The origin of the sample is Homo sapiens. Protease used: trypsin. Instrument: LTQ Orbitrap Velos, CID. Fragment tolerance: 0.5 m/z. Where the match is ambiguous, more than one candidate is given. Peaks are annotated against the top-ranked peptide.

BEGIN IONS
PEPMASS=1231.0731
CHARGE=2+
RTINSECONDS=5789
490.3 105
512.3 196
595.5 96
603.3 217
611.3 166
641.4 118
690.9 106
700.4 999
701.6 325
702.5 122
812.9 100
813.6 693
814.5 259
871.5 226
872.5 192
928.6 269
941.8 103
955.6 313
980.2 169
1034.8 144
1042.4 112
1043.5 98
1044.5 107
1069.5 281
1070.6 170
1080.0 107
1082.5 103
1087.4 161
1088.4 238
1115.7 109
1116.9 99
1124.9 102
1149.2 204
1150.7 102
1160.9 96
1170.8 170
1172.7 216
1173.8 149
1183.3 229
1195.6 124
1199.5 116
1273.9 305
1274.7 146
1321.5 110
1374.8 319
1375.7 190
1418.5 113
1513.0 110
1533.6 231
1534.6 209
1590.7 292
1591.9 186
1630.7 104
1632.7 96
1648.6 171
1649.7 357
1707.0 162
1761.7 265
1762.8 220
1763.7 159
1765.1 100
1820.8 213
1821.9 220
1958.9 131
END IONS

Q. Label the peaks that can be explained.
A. 603.3 -> y5 | 700.4 -> y6 | 813.6 -> y7 | 928.6 -> y8 | 1172.7 -> y10 | 1273.9 -> y11 | 1374.8 -> y12 | 1590.7 -> y14 | 1820.8 -> y16 | 641.4 -> b5 | 871.5 -> b7 | 1087.4 -> b9 | 1418.5 -> b12 | 1533.6 -> b13 | 1648.6 -> b14 | 1761.7 -> b15 | 1069.5 -> b9-H2O | 1630.7 -> b14-H2O | 814.5 -> y7 iso1 | 1173.8 -> y10 iso1 | 1274.7 -> y11 iso1 | 1375.7 -> y12 iso1 | 1534.6 -> b13 iso1 | 1762.8 -> b15 iso1 | 1821.9 -> y16 iso1

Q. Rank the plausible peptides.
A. LVYQHDDSETTEDDIPFVATR[+10.0083]
Est. probability: 99%
Could also be: n/a

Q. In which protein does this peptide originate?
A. Chondroitin sulfate proteoglycan 4 (CSPG4, Q6UVK1), residues 970 to 990.